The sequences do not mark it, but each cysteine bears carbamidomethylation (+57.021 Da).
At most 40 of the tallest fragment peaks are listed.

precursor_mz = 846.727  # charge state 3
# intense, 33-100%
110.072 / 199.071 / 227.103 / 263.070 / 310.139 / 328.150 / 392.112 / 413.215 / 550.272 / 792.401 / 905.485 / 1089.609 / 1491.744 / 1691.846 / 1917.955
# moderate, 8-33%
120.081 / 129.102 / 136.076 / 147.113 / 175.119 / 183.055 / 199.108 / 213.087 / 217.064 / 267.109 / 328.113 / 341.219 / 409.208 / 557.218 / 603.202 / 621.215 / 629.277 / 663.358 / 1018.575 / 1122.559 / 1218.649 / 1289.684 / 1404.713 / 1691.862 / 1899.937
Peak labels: 263.070 (b2) | 1491.744 (y13) | 1917.955 (y17) | 392.112 (b3) | 227.103 (internal PE) | 413.215 (y3) | 328.150 (internal PET) | 905.485 (y7) | 310.139 (internal PET-H2O) | 550.272 (y4) | 110.072 (Imm-H) | 1089.609 (y9) | 199.071 (b2-CH4SO) | 792.401 (y6) | 328.113 (b3-CH4SO) | 1289.684 (y11) | 663.358 (y5) | 1218.649 (y10) | 1018.575 (y8) | 199.108 (internal PE-CO) | 1404.713 (y12) | 129.102 (y1-H2O) | 557.218 (b6-CH4SO) | 621.215 (b6) | 1899.937 (y17-H2O) | 267.109 (internal HE) | 147.113 (y1) | 629.277 (internal PETVSD) | 1691.862 (y15)
Match: M[+15.9949]DETGAPETVSDAEALLELHHEK
Confidence: 99%
Monoisotopic mass: 2537.1592 Da
Bond coverage: 16 of 22

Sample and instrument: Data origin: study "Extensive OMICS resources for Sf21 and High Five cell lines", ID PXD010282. The study's record names Spodoptera frugiperda and Trichoplusia ni. Sample details: strain: Sf21; material: cells; extract: tryptic peptides, high pH reversed-phase prefractionated; method: MaxQuant Andromeda peak list, HCD FTMS. Peptides were produced with trypsin as the protease. Charge deconvolution was applied to those fragments whose charge was readable.